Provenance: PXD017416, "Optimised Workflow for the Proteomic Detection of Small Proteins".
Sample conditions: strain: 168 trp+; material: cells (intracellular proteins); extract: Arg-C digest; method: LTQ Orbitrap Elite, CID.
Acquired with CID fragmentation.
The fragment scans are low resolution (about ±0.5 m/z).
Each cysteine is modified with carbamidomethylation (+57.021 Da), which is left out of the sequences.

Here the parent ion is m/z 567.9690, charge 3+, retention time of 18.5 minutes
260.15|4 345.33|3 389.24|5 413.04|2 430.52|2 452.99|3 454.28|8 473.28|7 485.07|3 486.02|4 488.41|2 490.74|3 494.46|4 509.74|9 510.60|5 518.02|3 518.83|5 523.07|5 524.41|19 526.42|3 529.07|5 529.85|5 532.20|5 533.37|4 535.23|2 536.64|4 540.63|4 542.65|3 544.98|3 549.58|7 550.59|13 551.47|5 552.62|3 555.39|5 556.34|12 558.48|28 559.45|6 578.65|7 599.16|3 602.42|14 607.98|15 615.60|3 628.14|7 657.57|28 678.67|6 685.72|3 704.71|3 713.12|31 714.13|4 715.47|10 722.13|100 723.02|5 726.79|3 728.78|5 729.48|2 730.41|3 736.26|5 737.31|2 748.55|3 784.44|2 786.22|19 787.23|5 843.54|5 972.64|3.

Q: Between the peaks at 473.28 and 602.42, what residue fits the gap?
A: Peak-to-peak difference 129.14; matches glutamate (E), residue mass 129.04.

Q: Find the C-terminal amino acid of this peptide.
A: The residue is arginine (R).

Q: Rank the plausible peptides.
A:
1) MKEVNKEQIEQAVR (near certain)

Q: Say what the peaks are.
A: 260.15 -> b2 | 345.33 -> y3 | 389.24 -> b3 | 473.28 -> y4 | 488.41 -> b4 | 524.41 -> y13+++ | 550.59 -> y9++ or b9++ | 602.42 -> y5 | 607.98 -> y10++ | 657.57 -> y11++ | 713.12 -> y12-H2O++ | 715.47 -> y6 | 722.13 -> y12++ | 730.41 -> b6 | 786.22 -> y13++ | 843.54 -> y7 | 972.64 -> y8

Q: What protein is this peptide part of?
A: GTP cyclohydrolase 1 (folE, P19465), residues 1 to 14.

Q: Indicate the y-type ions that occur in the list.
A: y3, y4, y5, y6, y7, y8, y10, y11, y12 and y13.

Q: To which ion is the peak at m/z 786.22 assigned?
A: The peak at m/z 786.22 is y13++: the last 13 residues (KEVNKEQIEQAVR), charge 2+.